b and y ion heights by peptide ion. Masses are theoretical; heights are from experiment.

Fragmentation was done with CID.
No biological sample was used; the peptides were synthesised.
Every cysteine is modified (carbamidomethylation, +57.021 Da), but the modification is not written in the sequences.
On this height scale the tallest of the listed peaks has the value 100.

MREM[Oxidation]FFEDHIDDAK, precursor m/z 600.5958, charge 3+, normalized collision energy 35
• (218.15, 11) y2
• (333.18, 2) y3
• (349.68, 2) y6(2+)
• (407.19, 3) y7(2+)
• (417.19, 1) b3
• (448.20, 1) y4
• (471.71, 2) y8(2+)
• (545.25, 2) y9(2+)
• (551.72, 3) b8(2+)
• (561.29, 5) y5
• (564.23, 4) b4
• (620.25, 5) b9(2+)
• (676.79, 5) b10(2+)
• (698.35, 1) y6
• (711.30, 3) b5
• (734.31, 7) b11(2+)
• (791.82, 100) b12(2+)
• (813.37, 3) y7
• (827.34, 8) b13(2+)
• (834.87, 1) y13(2+)
• (858.36, 2) b6
• (987.41, 2) b7
• (1102.43, 2) b8

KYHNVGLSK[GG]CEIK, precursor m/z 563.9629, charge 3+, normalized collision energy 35
• (195.12, 1) y3(2+)
• (215.12, 2) b3(2+)
• (260.20, 32) y2
• (272.14, 7) b4(2+)
• (275.14, 3) y4(2+)
• (292.17, 6) b2
• (321.67, 21) b5(2+)
• (350.18, 17) b6(2+)
• (389.24, 7) y3
• (396.21, 10) y5(2+)
• (406.72, 90) b7(2+)
• (429.22, 15) b3
• (439.72, 52) y6(2+)
• (450.24, 29) b8(2+)
• (496.27, 21) y7(2+)
• (524.78, 39) y8(2+)
• (543.27, 23) b4
• (549.27, 53) y4
• (571.31, 7) b9(2+)
• (574.31, 7) y9(2+)
• (631.33, 21) y10(2+)
• (642.34, 26) b5
• (651.32, 11) b10(2+)
• (699.36, 34) b6
• (715.85, 64) b11(2+)
• (772.39, 100) b12(2+)
• (781.39, 52) y12(2+)
• (791.41, 26) y5
• (812.44, 24) b7
• (878.44, 53) y6
• (899.47, 4) b8
• (991.52, 8) y7
• (1048.55, 22) y8
• (1141.61, 1) b9
• (1261.66, 3) y10

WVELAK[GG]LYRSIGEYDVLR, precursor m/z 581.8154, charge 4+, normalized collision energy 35
• (175.12, 3) y1
• (194.14, 1) y3(2+)
• (251.65, 4) y4(2+)
• (286.15, 16) b2
• (288.20, 28) y2
• (333.18, 29) y5(2+)
• (387.27, 47) y3
• (397.71, 6) y6(2+)
• (403.22, 2) y10(3+)
• (415.20, 7) b3
• (421.23, 6) b6(2+)
• (425.24, 2) b9(3+)
• (426.22, 7) y7(2+)
• (454.25, 2) b10(3+)
• (457.57, 2) y11(3+)
• (477.77, 6) b7(2+)
• (482.76, 22) y8(2+)
• (491.95, 9) b11(3+)
• (495.27, 2) y12(3+)
• (502.30, 100) y4
• (510.95, 12) b12(3+)
• (526.27, 2) y9(2+)
• (528.28, 7) b4
• (553.97, 54) b13(3+)
• (559.31, 2) b8(2+)
• (599.32, 49) b5
• (604.33, 11) y10(2+)
• (608.32, 14) b14(3+)
• (637.36, 17) b9(2+)
• (646.66, 55) b15(3+)
• (665.36, 58) y5
• (680.87, 47) b10(2+)
• (685.86, 94) y11(2+)
• (713.39, 15) y17(3+)
• (717.38, 2) b17(3+)
• (737.41, 14) b11(2+)
• (742.40, 44) y12(2+)
• (765.92, 9) b12(2+)
• (794.40, 7) y6
• (830.45, 43) b13(2+)
• (841.46, 2) b6
• (851.43, 36) y7
• (863.47, 2) y13(2+)
• (898.99, 3) y14(2+)
• (911.98, 9) b14(2+)
• (954.54, 1) b7
• (955.53, 2) y15(2+)
• (969.49, 20) b15(2+)
• (1019.03, 2) b16(2+)
• (1020.05, 2) y16(2+)

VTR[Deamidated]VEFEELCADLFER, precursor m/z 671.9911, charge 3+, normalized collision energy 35
• (201.12, 12) b2
• (229.14, 7) b4(2+)
• (282.66, 4) y4(2+)
• (304.16, 40) y2
• (340.17, 16) y5(2+)
• (358.21, 10) b3
• (367.20, 2) b6(2+)
• (375.69, 27) y6(2+)
• (431.72, 16) b7(2+)
• (451.23, 82) y3
• (455.71, 21) y7(2+)
• (457.28, 17) b4
• (496.24, 17) b8(2+)
• (552.78, 85) b9(2+)
• (564.31, 42) y4
• (576.77, 28) y9(2+)
• (586.32, 30) b5
• (632.80, 47) b10(2+)
• (641.29, 100) y10(2+)
• (679.34, 67) y5
• (714.83, 12) y11(2+)
• (725.83, 41) b12(2+)
• (733.39, 44) b6
• (750.38, 64) y6
• (779.35, 6) y12(2+)
• (782.37, 49) b13(2+)
• (828.88, 13) y13(2+)
• (855.91, 21) b14(2+)
• (862.43, 37) b7
• (907.42, 11) y14(2+)
• (910.41, 75) y7
• (920.43, 30) b15(2+)
• (991.47, 39) b8
• (1023.49, 12) y8
• (1104.56, 29) b9
• (1264.59, 5) b10
• (1450.65, 14) b12

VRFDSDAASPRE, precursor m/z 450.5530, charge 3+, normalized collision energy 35
• (148.06, 7) y1
• (201.11, 7) y3(2+)
• (244.63, 16) y4(2+)
• (256.18, 3) b2
• (280.15, 14) y5(2+)
• (303.16, 3) b5(2+)
• (304.16, 3) y2
• (315.66, 8) y6(2+)
• (360.67, 18) b6(2+)
• (373.18, 7) y7(2+)
• (396.19, 47) b7(2+)
• (401.21, 64) y3
• (403.25, 4) b3
• (416.69, 3) y8(2+)
• (431.71, 100) b8(2+)
• (475.22, 55) b9(2+)
• (488.25, 84) y4
• (518.27, 7) b4
• (523.75, 1) b10(2+)
• (547.74, 3) y10(2+)
• (559.28, 39) y5
• (601.80, 15) b11(2+)
• (605.30, 49) b5
• (630.32, 4) y6
• (720.33, 27) b6
• (745.35, 3) y7
• (791.37, 18) b7
• (862.41, 5) b8

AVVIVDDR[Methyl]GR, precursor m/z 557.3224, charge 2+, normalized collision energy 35
• (171.11, 12) b2
• (175.12, 3) y1
• (232.14, 6) y2
• (270.18, 43) b3
• (316.66, 3) y5(2+)
• (366.19, 6) y6(2+)
• (383.27, 37) b4
• (402.26, 100) y3
• (422.74, 16) y7(2+)
• (470.27, 3) b9(2+)
• (472.27, 24) y8(2+)
• (482.33, 24) b5
• (517.28, 46) y4
• (521.80, 6) y9(2+)
• (597.36, 13) b6
• (632.31, 7) y5
• (712.39, 25) b7
• (731.38, 7) y6
• (844.46, 3) y7
• (882.50, 4) b8
• (939.53, 6) b9
• (943.53, 2) y8

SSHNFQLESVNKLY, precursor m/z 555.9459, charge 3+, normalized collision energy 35
• (182.08, 11) y1
• (295.17, 2) y2
• (351.15, 2) b6(2+)
• (407.70, 9) b7(2+)
• (423.26, 1) y3
• (426.17, 2) b4
• (472.22, 19) b8(2+)
• (483.27, 2) y8(2+)
• (515.73, 12) b9(2+)
• (537.30, 15) y4
• (547.30, 2) y9(2+)
• (565.27, 5) b10(2+)
• (622.29, 2) b11(2+)
• (636.37, 6) y5
• (677.85, 4) y11(2+)
• (686.34, 20) b12(2+)
• (701.30, 5) b6
• (723.40, 18) y6
• (742.88, 100) b13(2+)
• (814.38, 4) b7
• (852.45, 6) y7
• (943.43, 2) b8
• (965.53, 1) y8

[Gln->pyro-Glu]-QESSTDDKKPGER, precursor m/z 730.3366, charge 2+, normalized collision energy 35
• (241.08, 1) b2
• (328.11, 6) b3
• (357.72, 4) y6(2+)
• (361.18, 2) y3
• (415.15, 13) b4
• (458.24, 100) y4
• (516.19, 2) b5
• (523.27, 4) y9(2+)
• (566.78, 3) y10(2+)
• (586.33, 34) y5
• (610.30, 9) y11(2+)
• (631.22, 5) b6
• (714.43, 65) y6
• (829.45, 21) y7
• (944.48, 2) y8
• (1002.44, 46) b9
• (1045.53, 2) y9
• (1099.49, 1) b10
• (1285.55, 14) b12

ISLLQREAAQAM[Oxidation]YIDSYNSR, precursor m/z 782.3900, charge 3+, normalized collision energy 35
• (262.15, 7) y2
• (270.13, 2) y4(2+)
• (313.65, 1) y5(2+)
• (314.21, 4) b3
• (356.23, 1) b6(2+)
• (376.19, 11) y3
• (420.75, 5) b7(2+)
• (427.29, 6) b4
• (456.27, 2) b8(2+)
• (491.79, 4) b9(2+)
• (509.24, 4) y8(2+)
• (539.26, 27) y4
• (555.35, 24) b5
• (582.75, 22) y9(2+)
• (591.34, 29) b11(2+)
• (618.27, 26) y10(2+)
• (626.29, 29) y5
• (664.85, 54) b12(2+)
• (682.30, 18) y11(2+)
• (711.45, 22) b6
• (717.82, 38) y12(2+)
• (741.32, 100) y6
• (746.38, 86) b13(2+)
• (753.34, 12) y13(2+)
• (802.93, 31) b14(2+)
• (817.86, 5) y14(2+)
• (840.49, 9) b7
• (854.40, 52) y7
• (860.44, 33) b15(2+)
• (895.91, 21) y15(2+)
• (903.96, 21) b16(2+)
• (911.53, 28) b8
• (959.94, 8) y16(2+)
• (982.57, 27) b9
• (985.49, 16) b17(2+)
• (1016.48, 9) y17(2+)
• (1017.46, 52) y8
• (1042.51, 18) b18(2+)
• (1073.02, 8) y18(2+)
• (1086.03, 9) b19(2+)
• (1110.63, 25) b10
• (1116.54, 6) y19(2+)
• (1164.50, 16) y9
• (1181.66, 12) b11
• (1235.54, 16) y10
• (1328.70, 6) b12

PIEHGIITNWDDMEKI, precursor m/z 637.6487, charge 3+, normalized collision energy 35
• (211.14, 2) b2
• (239.13, 2) b4(2+)
• (260.20, 13) y2
• (267.64, 2) b5(2+)
• (324.18, 11) b6(2+)
• (340.19, 4) b3
• (375.67, 7) y6(2+)
• (380.72, 14) b7(2+)
• (389.24, 10) y3
• (431.25, 21) b8(2+)
• (468.71, 13) y7(2+)
• (477.25, 20) b4
• (488.27, 27) b9(2+)
• (520.28, 16) y4
• (525.73, 12) y8(2+)
• (534.27, 8) b5
• (576.26, 28) y9(2+)
• (581.31, 40) b10(2+)
• (647.35, 30) b6
• (689.34, 4) y11(2+)
• (696.33, 24) b12(2+)
• (717.85, 3) y12(2+)
• (750.33, 66) y6
• (760.44, 48) b7
• (761.85, 29) b13(2+)
• (786.38, 7) y13(2+)
• (826.37, 86) b14(2+)
• (850.90, 10) y14(2+)
• (861.48, 14) b8
• (890.42, 100) b15(2+)
• (907.44, 3) y15(2+)
• (936.41, 40) y7
• (975.53, 50) b9
• (1050.46, 19) y8
• (1151.50, 16) y9
• (1264.59, 6) y10

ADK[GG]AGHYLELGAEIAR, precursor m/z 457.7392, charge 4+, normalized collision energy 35
• (175.12, 11) y1
• (180.12, 5) y3(2+)
• (187.07, 1) b2
• (215.11, 1) b3(2+)
• (244.65, 9) y4(2+)
• (246.16, 34) y2
• (280.16, 15) y5(2+)
• (308.67, 11) y6(2+)
• (347.67, 1) b6(2+)
• (359.24, 69) y3
• (365.22, 5) y7(2+)
• (367.18, 2) b9(3+)
• (404.87, 4) b10(3+)
• (424.56, 30) y11(3+)
• (429.21, 4) b3
• (429.74, 3) y8(2+)
• (443.57, 8) y12(3+)
• (447.56, 41) b12(3+)
• (486.28, 2) y9(2+)
• (488.28, 53) y4
• (490.57, 45) b13(3+)
• (500.25, 2) b4
• (528.27, 10) b14(3+)
• (547.96, 2) y14(3+)
• (550.26, 28) b9(2+)
• (551.95, 6) b15(3+)
• (557.27, 2) b5
• (559.32, 10) y5
• (586.30, 2) y15(3+)
• (606.80, 48) b10(2+)
• (616.34, 8) y6
• (635.31, 92) b11(2+)
• (636.34, 78) y11(2+)
• (670.83, 100) b12(2+)
• (735.35, 79) b13(2+)
• (791.90, 1) b14(2+)

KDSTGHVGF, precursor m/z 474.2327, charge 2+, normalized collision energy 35
• (166.09, 18) y1
• (223.11, 27) y2
• (244.13, 5) b2
• (313.65, 27) b6(2+)
• (322.18, 23) y3
• (363.18, 55) b7(2+)
• (391.69, 100) b8(2+)
• (432.21, 5) b4
• (459.24, 18) y4
• (516.26, 9) y5
• (626.29, 77) b6
• (704.34, 18) y7
• (725.36, 32) b7
• (782.38, 14) b8
• (819.36, 64) y8

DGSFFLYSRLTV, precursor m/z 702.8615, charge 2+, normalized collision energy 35
• (219.13, 2) y2
• (488.32, 2) y4
• (537.26, 5) b9(2+)
• (554.22, 3) b5
• (573.32, 2) y9(2+)
• (575.35, 5) y5
• (593.80, 4) b10(2+)
• (644.32, 100) b11(2+)
• (667.31, 5) b6
• (738.41, 6) y6
• (830.37, 3) b7
• (851.50, 4) y7
• (917.40, 2) b8
• (998.57, 3) y8
• (1073.51, 5) b9
• (1186.59, 11) b10

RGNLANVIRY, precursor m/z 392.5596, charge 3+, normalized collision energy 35
• (164.59, 5) b3(2+)
• (182.08, 13) y1
• (214.13, 5) b2
• (226.14, 1) y3(2+)
• (256.65, 51) b5(2+)
• (275.67, 7) y4(2+)
• (313.67, 19) b6(2+)
• (328.17, 4) b3
• (332.69, 42) y5(2+)
• (338.18, 100) y2
• (363.21, 62) b7(2+)
• (368.21, 4) y6(2+)
• (419.75, 5) b8(2+)
• (441.26, 48) b4
• (451.27, 88) y3
• (497.80, 32) b9(2+)
• (512.29, 29) b5
• (550.33, 18) y4
• (626.34, 25) b6
• (664.38, 59) y5
• (725.41, 2) b7
• (735.41, 1) y6